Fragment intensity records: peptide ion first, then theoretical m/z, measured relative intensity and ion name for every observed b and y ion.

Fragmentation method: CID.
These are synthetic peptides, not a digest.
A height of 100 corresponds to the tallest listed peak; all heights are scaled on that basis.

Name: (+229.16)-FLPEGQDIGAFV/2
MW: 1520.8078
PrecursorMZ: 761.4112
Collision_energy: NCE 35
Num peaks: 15
265.155 36 y2
377.239 14 b1
393.213 27 y4
490.323 59 b2
506.297 9 y5
621.324 14 y6
716.418 14 b4
806.404 9 y8
901.498 27 b6
1016.525 27 b7
1032.500 45 y10
1129.609 100 b8
1145.584 5 y11
1186.631 9 b9
1257.668 95 b10

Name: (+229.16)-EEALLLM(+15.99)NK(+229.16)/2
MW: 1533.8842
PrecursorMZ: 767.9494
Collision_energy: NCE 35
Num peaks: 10
488.255 67 b2
490.319 33 y2
559.292 33 b3
637.354 33 y3
672.377 100 b4
750.438 33 y4
785.461 100 b5
863.522 33 y5
898.545 100 b6
1047.643 33 y7

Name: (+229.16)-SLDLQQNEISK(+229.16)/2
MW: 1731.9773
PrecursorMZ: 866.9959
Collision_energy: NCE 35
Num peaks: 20
317.202 9 b1
376.276 12 y1
430.286 10 b2
463.308 27 y2
545.313 100 b3
576.392 24 y3
658.397 18 b4
705.434 11 y4
786.456 27 b5
819.477 21 y5
914.514 15 b6
947.536 17 y6
1028.557 9 b7
1075.594 16 y7
1157.600 26 b8
1188.679 77 y8
1270.684 20 b9
1303.706 15 y9
1357.716 9 b10
1416.790 7 y10

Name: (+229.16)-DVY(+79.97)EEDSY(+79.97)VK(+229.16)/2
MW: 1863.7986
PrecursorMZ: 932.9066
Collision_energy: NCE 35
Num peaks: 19
345.197 26 b1
376.276 47 y1
444.266 12 b2
460.720 14 y5^2+
475.344 17 y2
687.295 12 b3
718.374 10 y3
805.406 100 y4
816.338 24 b4
920.433 10 y5
945.380 17 b5
1049.475 5 y6
1060.407 94 b6
1147.439 5 b7
1178.518 4 y7
1390.469 4 b8
1421.548 10 y8
1489.537 29 b9
1520.616 16 y9

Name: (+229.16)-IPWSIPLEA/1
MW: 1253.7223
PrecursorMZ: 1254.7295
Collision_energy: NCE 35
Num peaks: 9
429.234 10 y4
542.318 1 y5
626.386 9 b3
713.418 44 b4
826.502 100 b5
912.483 38 y8
923.555 2 b6
1036.639 9 b7
1165.682 37 b8

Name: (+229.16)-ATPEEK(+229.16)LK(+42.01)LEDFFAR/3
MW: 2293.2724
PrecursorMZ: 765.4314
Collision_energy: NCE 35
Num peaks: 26
301.207 6 b1
393.224 1 y3
402.255 8 b2
534.280 2 y8^2+
540.293 49 y4
557.829 11 b6^2+
614.371 8 b7^2+
628.350 8 b4
655.320 10 y5
699.424 28 b8^2+
755.966 7 b9^2+
757.393 4 b5
769.451 3 y10^2+
784.362 4 y6
820.487 16 b10^2+
833.972 16 y11^2+
878.001 100 b11^2+
897.446 6 y7
898.493 6 y12^2+
947.020 30 y13^2+
951.535 14 b12^2+
997.543 13 y14^2+
1025.069 11 b13^2+
1060.588 18 b14^2+
1067.552 6 y8
1180.636 3 y9

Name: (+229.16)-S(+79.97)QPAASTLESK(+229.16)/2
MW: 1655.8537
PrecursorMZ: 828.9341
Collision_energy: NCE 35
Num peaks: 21
376.276 13 y1
397.169 16 b1
403.745 1 y5^2+
463.308 26 y2
525.227 7 b2
566.824 2 y9^2+
592.350 12 y3
622.280 2 b3
630.854 2 y10^2+
693.317 10 b4
705.434 12 y4
764.354 26 b5
806.482 24 y5
893.514 26 y6
964.551 13 y7
1035.588 6 y8
1065.518 1 b8
1132.641 100 y9
1194.561 15 b9
1260.700 28 y10
1281.593 2 b10